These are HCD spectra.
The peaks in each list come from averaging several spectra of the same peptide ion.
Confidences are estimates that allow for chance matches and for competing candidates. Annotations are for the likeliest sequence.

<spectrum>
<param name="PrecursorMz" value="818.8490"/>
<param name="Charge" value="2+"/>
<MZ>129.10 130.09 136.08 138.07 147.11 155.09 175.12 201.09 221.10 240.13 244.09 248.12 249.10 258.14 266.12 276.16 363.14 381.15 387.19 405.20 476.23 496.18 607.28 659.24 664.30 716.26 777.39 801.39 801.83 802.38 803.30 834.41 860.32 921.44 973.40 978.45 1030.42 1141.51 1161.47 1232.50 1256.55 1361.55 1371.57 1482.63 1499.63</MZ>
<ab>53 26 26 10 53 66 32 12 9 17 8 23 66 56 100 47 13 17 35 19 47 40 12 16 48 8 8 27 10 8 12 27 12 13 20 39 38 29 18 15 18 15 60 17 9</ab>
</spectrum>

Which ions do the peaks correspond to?
129.10 is y(1)-18, 130.09 is y(1)-17, 136.08 is immonium Y, 147.11 is y(1), 201.09 is internal AE, 244.09 is internal QD, 248.12 is b(2)-18, 249.10 is b(2)-17, 258.14 is y(2)-18, 266.12 is b(2), 276.16 is y(2), 363.14 is b(3)-18, 381.15 is b(3), 387.19 is y(3)-18, 405.20 is y(3), 476.23 is y(4), 496.18 is b(4), 607.28 is y(5), 659.24 is b(5), 664.30 is y(6), 716.26 is b(6), 777.39 is y(7), 803.30 is b(7), 834.41 is y(8), 860.32 is b(8), 921.44 is y(9), 973.40 is b(9), 978.45 is y(10), 1030.42 is b(10), 1141.51 is y(11), 1161.47 is b(11), 1232.50 is b(12), 1256.55 is y(12), 1361.55 is b(13), 1371.57 is y(13), 1482.63 is y(14)-17, 1499.63 is y(14)

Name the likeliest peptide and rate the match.
HQDDYGSGLGMAEEK (99%)

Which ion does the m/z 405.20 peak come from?
The m/z 405.20 peak is y(3), meaning the last 3 residues (EEK), charge 1+.